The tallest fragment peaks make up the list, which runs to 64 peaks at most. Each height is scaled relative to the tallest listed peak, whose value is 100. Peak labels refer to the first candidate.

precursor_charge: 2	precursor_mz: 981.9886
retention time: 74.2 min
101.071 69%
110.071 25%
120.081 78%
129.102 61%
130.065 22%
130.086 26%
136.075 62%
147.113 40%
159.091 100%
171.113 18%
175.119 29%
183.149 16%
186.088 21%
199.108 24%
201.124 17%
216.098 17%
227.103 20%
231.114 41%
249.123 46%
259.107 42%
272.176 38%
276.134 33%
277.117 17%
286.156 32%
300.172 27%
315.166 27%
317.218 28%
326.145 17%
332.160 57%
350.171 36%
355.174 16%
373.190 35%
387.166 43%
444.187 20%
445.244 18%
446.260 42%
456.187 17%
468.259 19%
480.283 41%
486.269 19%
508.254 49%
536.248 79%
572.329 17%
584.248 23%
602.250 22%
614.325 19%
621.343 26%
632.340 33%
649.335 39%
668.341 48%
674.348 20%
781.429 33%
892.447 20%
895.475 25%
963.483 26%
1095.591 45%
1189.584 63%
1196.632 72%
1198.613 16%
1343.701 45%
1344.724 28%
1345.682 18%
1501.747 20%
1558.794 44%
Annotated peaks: 147.11 -> y1, 317.22 -> y3, 668.34 -> y6, 781.43 -> y7, 895.48 -> y8, 1095.59 -> y10, 1196.63 -> y11, 1343.70 -> y12, 1558.79 -> y15, 277.12 -> b2, 129.10 -> y1-H2O, 130.09 -> y1-NH3, 259.11 -> b2-H2O, 387.17 -> b3-H2O, 444.19 -> b4-H2O, 602.25 -> b6-H2O, 249.12 -> a2, 216.10 -> GGT internal, 315.17 -> ISN internal, 332.16 -> TFT-H2O internal, 350.17 -> TFT internal, 101.07 -> imm Q, 120.08 -> imm F
First choice: EFQGGTFTISNLGM[Oxidation]FGIK [99%]
PTMs: oxidation on M14
Elemental formula: C89H135N21O27S
Precursor mass error: +3.5 ppm
Cleavages seen: 10 of 17
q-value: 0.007
Specificity: one end was not made by the enzyme

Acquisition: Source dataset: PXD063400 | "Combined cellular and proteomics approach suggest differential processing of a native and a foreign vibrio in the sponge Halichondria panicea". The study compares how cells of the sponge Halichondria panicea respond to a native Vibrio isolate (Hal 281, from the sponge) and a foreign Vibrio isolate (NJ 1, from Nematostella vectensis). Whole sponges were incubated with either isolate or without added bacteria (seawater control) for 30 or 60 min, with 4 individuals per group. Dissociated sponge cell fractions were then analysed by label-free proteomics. Sample details: organism: Halichondria panicea; material: dissociated sponge cells. Peptides were generated by digestion with trypsin. For these measurements the instrument was Q Exactive Plus and fragmentation was done by HCD.